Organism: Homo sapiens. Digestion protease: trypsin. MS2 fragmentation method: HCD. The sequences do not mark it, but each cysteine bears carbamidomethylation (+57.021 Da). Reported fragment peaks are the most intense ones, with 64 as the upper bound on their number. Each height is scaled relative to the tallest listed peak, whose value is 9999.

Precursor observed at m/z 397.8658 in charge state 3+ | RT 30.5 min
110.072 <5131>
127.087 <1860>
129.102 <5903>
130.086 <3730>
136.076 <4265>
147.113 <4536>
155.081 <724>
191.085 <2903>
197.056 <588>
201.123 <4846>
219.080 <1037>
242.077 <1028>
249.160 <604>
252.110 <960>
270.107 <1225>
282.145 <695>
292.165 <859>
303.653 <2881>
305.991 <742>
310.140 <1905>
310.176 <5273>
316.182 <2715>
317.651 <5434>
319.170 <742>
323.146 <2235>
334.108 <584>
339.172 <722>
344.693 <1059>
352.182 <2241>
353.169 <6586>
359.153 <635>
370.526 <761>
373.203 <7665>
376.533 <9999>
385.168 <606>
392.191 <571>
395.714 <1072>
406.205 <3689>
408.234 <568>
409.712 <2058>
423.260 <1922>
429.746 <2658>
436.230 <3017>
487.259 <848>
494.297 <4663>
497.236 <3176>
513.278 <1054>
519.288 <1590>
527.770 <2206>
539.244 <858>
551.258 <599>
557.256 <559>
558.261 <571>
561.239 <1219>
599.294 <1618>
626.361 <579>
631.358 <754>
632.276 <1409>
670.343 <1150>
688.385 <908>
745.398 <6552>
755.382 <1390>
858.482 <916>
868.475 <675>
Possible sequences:
- M(ox)ADIGGHAIYK	almost certain
Modifications: oxidation on M1
Share of listed intensity explained: 59%
Order not shown by the fragments: M1-A2
Matched peaks:
110.07  imm H
129.10  y1-H2O
130.09  y1-NH3
136.08  imm Y
147.11  y1
155.08  b2-CH4SO
191.09  a2
219.08  b2
252.11  int GGH
270.11  b3-CH4SO
292.17  y2-H2O
310.18  y2
316.18  y5^2
323.15  int GGHA
334.11  b3
344.69  y6^2
373.20  y7^2
376.53  p-CH4SO^3
385.17  b8^2
392.19  p-NH3^3
423.26  y3
429.75  y8^2
487.26  y9^2
494.30  y4
497.24  b6-CH4SO
561.24  b6
631.36  y5
745.40  y7
858.48  y8